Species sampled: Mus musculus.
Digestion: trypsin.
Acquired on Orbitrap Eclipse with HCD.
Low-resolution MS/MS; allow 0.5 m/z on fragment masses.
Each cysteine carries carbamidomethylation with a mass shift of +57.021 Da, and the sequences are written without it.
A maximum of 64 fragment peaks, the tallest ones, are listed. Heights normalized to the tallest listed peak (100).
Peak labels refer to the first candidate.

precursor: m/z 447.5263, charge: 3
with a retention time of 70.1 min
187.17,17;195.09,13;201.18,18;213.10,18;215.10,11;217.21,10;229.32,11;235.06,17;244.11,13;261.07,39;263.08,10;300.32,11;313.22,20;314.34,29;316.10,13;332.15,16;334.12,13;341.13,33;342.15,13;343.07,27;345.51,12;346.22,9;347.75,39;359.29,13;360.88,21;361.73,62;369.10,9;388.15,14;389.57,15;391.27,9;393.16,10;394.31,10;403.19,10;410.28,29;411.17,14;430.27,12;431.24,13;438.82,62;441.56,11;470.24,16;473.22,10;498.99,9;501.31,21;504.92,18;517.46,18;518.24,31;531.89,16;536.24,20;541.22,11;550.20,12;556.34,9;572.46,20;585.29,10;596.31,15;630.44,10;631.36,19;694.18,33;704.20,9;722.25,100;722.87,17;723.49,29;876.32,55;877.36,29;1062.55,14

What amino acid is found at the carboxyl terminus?
It is methionine (M).

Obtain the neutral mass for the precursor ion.
From (m/z − 1.00728) × 3 we get 1339.557 Da.

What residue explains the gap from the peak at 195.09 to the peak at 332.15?
Observed difference: 137.06. Matching residue: histidine (H). Residue mass: 137.06.

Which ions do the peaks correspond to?
195.09 is b2, 332.15 is b3, 536.24 is b5, 722.25 is b6, 361.73 is b6++, 410.28 is b7++, 876.32 is b8, 438.82 is b8++, 1062.55 is b9, 531.89 is b9++, 596.31 is b10++, 261.07 is y2-H2O, 441.56 is prec-H2O+++, 877.36 is b8 iso1

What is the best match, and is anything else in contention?
HGHFGWPGWEM
Chance of being right: 0.99
Other possibilities: -